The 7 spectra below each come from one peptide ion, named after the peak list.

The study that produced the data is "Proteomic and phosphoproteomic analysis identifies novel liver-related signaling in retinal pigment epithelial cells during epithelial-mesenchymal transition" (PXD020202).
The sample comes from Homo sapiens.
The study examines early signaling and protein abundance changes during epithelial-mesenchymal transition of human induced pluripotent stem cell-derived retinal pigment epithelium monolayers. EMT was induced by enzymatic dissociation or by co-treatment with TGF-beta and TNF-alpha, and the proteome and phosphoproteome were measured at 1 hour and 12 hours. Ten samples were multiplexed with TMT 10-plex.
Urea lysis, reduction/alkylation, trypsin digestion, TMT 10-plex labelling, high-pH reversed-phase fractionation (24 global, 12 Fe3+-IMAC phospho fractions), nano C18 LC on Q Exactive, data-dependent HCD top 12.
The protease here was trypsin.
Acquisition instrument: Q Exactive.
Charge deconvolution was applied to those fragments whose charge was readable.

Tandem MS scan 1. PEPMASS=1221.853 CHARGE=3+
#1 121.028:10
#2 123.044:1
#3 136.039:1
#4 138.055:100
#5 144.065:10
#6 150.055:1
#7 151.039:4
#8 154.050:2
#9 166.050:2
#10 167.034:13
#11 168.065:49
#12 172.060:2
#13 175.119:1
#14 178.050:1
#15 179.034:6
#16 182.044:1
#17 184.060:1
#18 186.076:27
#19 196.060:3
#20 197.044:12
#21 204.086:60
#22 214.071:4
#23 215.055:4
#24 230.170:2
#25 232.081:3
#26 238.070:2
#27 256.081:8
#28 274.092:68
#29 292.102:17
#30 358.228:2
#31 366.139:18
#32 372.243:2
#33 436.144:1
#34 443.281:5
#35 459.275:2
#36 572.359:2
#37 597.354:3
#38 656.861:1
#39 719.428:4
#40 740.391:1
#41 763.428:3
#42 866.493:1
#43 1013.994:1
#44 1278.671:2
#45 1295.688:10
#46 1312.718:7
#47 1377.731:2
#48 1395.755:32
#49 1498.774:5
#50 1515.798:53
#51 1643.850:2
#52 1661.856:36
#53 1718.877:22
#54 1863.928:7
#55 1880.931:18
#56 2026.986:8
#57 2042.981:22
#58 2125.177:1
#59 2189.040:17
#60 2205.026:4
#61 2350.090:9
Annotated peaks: {"y1 +R": 175.119, "b1 +(+229.16)-Q": 358.228, "b2 +T": 459.275, "b3 +L": 572.359, "b4 +F": 719.428, "b5 +F": 866.493, "HexNAc fragment oxonium": 138.055, "HexNAc fragment oxonium": 144.065, "HexNAc-2H2O oxonium": 168.065, "HexNAc-H2O oxonium": 186.076, "HexNAc oxonium": 204.086, "NeuAc-H2O oxonium": 274.092, "NeuAc oxonium": 292.102, "HexHexNAc oxonium": 366.139, "Y0 2+": 656.861, "Y0": 1312.718, "Y1": 1515.798, "Y1+Fuc": 1661.856, "Y2": 1718.877, "Y3": 1880.931, "Y4": 2042.981, "Y5": 2205.026, "intact tag": 230.170}
Leading candidate: (+229.16)-QTLFFN(+2350.83)GTR [0.90]
From protein: Cell adhesion molecule 4 (CADM4, Q8NFZ8)
Residues: 62-70
Observed mass: 3662.537 Da

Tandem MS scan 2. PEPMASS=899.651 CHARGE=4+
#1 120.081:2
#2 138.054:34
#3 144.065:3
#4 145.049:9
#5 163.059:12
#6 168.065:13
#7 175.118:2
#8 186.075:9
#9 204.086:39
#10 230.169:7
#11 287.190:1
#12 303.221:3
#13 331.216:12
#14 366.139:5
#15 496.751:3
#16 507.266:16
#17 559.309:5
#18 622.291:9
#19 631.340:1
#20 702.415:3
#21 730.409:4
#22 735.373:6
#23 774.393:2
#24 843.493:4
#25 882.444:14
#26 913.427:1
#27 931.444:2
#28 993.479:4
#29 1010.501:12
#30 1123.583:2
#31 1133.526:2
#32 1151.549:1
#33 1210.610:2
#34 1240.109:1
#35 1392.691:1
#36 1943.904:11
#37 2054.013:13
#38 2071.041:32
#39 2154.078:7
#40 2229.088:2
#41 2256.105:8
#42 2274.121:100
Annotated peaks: {"y1 +R": 175.118, "y4 +NAF": 507.266, "y5 +D": 622.291, "y6 +L": 735.373, "y7 +F": 882.444, "y8 +Q": 1010.501, "y9 +I": 1123.583, "y10 +S": 1210.610, "b1 +(+229.16)-T": 331.216, "b3 +PM": 559.309, "b5 +TN": 774.393, "y8-NH3": 993.479, "y8-H2O 2+": 496.751, "a1": 303.221, "HexNAc fragment oxonium": 138.054, "HexNAc fragment oxonium": 144.065, "HexNAc-2H2O oxonium": 168.065, "HexNAc-H2O oxonium": 186.075, "HexNAc oxonium": 204.086, "HexHexNAc oxonium": 366.139, "Y0": 2071.041, "Y1": 2274.121, "imm(F)": 120.081, "intact tag": 230.169}
Leading candidate: (+229.16)-TPMTN(+1524.53)SSIQFLDNAFR [0.90]
From protein: N-acetylglucosamine-6-sulfatase (GNS, P15586)
Residues: 275-290
Observed mass: 3594.575 Da

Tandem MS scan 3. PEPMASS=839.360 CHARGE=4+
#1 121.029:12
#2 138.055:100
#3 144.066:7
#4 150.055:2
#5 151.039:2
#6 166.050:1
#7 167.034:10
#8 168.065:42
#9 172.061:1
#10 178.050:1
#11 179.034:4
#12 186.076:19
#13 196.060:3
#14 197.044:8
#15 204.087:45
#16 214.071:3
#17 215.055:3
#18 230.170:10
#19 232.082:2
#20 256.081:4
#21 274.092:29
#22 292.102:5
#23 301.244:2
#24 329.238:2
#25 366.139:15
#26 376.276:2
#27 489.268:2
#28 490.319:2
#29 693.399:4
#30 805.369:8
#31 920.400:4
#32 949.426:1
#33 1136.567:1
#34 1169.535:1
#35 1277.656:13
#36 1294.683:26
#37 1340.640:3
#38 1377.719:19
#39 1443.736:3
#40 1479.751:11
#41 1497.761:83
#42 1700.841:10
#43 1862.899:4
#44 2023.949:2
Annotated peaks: {"y1 +K(+229.16)": 376.276, "y2 +N": 490.319, "b1 +(+229.16)-V": 329.238, "b2 +C(+57.02)": 489.268, "b5 +SND": 805.369, "y6-NH3": 949.426, "a1": 301.244, "HexNAc fragment oxonium": 138.055, "HexNAc fragment oxonium": 144.066, "HexNAc-2H2O oxonium": 168.065, "HexNAc-H2O oxonium": 186.076, "HexNAc oxonium": 204.087, "NeuAc-H2O oxonium": 274.092, "NeuAc oxonium": 292.102, "HexHexNAc oxonium": 366.139, "Y0": 1294.683, "Y1": 1497.761, "Y2": 1700.841, "Y3": 1862.899, "intact tag": 230.170}
Leading candidate: (+229.16)-VC(+57.02)SNDNK(+229.16) plus an N-glycan near 2060 Da; its composition is open [0.90]
Observed mass: 3353.411 Da

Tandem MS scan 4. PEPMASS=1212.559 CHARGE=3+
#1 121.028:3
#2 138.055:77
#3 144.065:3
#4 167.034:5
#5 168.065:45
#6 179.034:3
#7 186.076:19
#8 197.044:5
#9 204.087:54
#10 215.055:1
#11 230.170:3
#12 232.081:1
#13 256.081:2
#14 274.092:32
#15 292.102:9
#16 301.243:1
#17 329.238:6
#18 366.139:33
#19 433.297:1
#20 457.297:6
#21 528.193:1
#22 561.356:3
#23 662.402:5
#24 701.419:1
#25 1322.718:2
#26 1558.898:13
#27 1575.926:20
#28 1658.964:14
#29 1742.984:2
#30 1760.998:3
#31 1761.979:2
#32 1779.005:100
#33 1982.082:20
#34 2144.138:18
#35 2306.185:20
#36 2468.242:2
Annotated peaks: {"y2 +GK(+229.16)": 433.297, "y3 +Q": 561.356, "y4 +T": 662.402, "b1 +(+229.16)-V": 329.238, "b2 +Q": 457.297, "b4 +PF": 701.419, "a1": 301.243, "HexNAc fragment oxonium": 138.055, "HexNAc fragment oxonium": 144.065, "HexNAc-2H2O oxonium": 168.065, "HexNAc-H2O oxonium": 186.076, "HexNAc oxonium": 204.087, "NeuAc-H2O oxonium": 274.092, "NeuAc oxonium": 292.102, "HexHexNAc oxonium": 366.139, "Hex2HexNAc oxonium": 528.193, "Y0": 1575.926, "Y1": 1779.005, "Y2": 1982.082, "Y3": 2144.138, "Y4": 2306.185, "Y5": 2468.242, "intact tag": 230.170}
Leading candidate: (+229.16)-VQPFNVTQGK(+229.16) with an N-glycan of about 2060 Da, composition not settled [0.90]
Observed mass: 3634.655 Da

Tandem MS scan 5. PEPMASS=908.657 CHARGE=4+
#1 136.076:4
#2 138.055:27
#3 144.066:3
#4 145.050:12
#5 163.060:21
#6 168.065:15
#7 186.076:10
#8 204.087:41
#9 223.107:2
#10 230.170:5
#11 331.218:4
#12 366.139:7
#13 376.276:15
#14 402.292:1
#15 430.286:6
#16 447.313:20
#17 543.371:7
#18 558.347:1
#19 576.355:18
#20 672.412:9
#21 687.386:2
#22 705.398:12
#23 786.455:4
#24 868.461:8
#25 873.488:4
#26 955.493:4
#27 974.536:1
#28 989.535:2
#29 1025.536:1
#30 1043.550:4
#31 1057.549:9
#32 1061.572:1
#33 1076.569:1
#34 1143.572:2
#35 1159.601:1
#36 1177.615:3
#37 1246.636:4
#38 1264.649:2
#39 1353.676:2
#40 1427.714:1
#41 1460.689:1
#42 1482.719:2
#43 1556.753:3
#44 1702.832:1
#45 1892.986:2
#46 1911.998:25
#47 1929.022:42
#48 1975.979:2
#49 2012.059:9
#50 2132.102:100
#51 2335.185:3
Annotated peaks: {"y1 +K(+229.16)": 376.276, "y2 +A": 447.313, "y3 +E": 576.355, "y4 +E": 705.398, "y5 +Y": 868.461, "y6 +S": 955.493, "y8 +ST": 1143.572, "b1 +(+229.16)-T": 331.218, "b2 +V": 430.286, "b3 +L": 543.371, "b4 +E": 672.412, "b5 +N": 786.455, "b6 +S": 873.488, "b7 +T": 974.536, "b8 +S": 1061.572, "b10 +YE": 1353.676, "b11 +E": 1482.719, "y3-H2O": 558.347, "y4-H2O": 687.386, "b8-H2O": 1043.550, "a2": 402.292, "HexNAc fragment oxonium": 138.055, "HexNAc fragment oxonium": 144.066, "HexNAc-2H2O oxonium": 168.065, "HexNAc-H2O oxonium": 186.076, "HexNAc oxonium": 204.087, "HexHexNAc oxonium": 366.139, "Y0": 1929.022, "Y1": 2132.102, "Y2": 2335.185, "imm(Y)": 136.076, "intact tag": 230.170}
Leading candidate: (+229.16)-TVLEN(+1702.58)STSYEEAK(+229.16) [0.90]
From protein: Acid ceramidase (ASAH1, Q13510)
Residues: 255-267
Observed mass: 3630.599 Da

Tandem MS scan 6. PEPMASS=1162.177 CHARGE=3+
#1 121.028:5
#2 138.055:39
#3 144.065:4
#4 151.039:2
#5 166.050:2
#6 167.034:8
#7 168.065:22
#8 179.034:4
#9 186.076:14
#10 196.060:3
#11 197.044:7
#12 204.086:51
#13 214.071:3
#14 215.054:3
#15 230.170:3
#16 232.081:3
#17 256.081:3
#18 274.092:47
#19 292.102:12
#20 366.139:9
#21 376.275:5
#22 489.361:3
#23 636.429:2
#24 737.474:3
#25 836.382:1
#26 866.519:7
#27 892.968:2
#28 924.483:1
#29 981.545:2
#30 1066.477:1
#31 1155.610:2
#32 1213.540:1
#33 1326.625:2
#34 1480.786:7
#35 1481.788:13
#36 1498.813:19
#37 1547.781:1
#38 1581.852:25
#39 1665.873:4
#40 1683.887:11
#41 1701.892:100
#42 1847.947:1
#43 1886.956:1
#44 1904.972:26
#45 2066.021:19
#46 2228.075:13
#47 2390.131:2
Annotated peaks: {"y1 +K(+229.16)": 376.275, "y2 +L": 489.361, "y3 +F": 636.429, "y4 +T": 737.474, "y5 +E": 866.519, "y6 +D": 981.545, "y8 +SS": 1155.610, "HexNAc fragment oxonium": 138.055, "HexNAc fragment oxonium": 144.065, "HexNAc-2H2O oxonium": 168.065, "HexNAc-H2O oxonium": 186.076, "HexNAc oxonium": 204.086, "NeuAc-H2O oxonium": 274.092, "NeuAc oxonium": 292.102, "HexHexNAc oxonium": 366.139, "Y1+Fuc 2+": 924.483, "Y0": 1498.813, "Y1": 1701.892, "Y1+Fuc": 1847.947, "Y2": 1904.972, "intact tag": 230.170}
Leading candidate: (+229.16)-N(+1985.70)SSDETFLK(+229.16) [0.90]
From protein: Transmembrane glycoprotein NMB (GPNMB, Q14956)
Residues: 249-257
Observed mass: 3483.509 Da

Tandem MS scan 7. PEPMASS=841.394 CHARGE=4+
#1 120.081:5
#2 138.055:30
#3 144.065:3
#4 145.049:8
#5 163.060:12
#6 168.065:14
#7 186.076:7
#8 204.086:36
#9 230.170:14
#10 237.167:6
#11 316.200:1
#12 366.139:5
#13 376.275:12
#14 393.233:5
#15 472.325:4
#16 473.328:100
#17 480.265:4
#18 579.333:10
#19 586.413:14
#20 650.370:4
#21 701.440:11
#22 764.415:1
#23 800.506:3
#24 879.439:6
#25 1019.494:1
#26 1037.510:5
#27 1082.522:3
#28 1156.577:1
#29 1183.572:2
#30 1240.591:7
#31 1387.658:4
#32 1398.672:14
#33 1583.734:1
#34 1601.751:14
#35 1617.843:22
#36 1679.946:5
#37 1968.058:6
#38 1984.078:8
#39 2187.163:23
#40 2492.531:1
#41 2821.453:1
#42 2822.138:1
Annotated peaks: {"y1 +K(+229.16)": 376.275, "y2 +P": 473.328, "y2 2+": 237.167, "y3 +I": 586.413, "y4 +D": 701.440, "y5 +V": 800.506, "b1 +(+229.16)-Y": 393.233, "b2 +S": 480.265, "b3 +V": 579.333, "b4 +A": 650.370, "b5 +N": 764.415, "b6 +D": 879.439, "b8 +TG": 1037.510, "b11 +FVD": 1398.672, "b8-H2O": 1019.494, "HexNAc fragment oxonium": 138.055, "HexNAc fragment oxonium": 144.065, "HexNAc-2H2O oxonium": 168.065, "HexNAc-H2O oxonium": 186.076, "HexNAc oxonium": 204.086, "HexHexNAc oxonium": 366.139, "Y0": 1984.078, "Y1": 2187.163, "imm(F)": 120.081, "intact tag": 230.170}
Leading candidate: (+229.16)-YSVAN(+1378.48)DTGFVDIPK(+229.16) [0.90]
From protein: Procathepsin L (CTSL, P07711)
Residues: 217-230
Observed mass: 3361.547 Da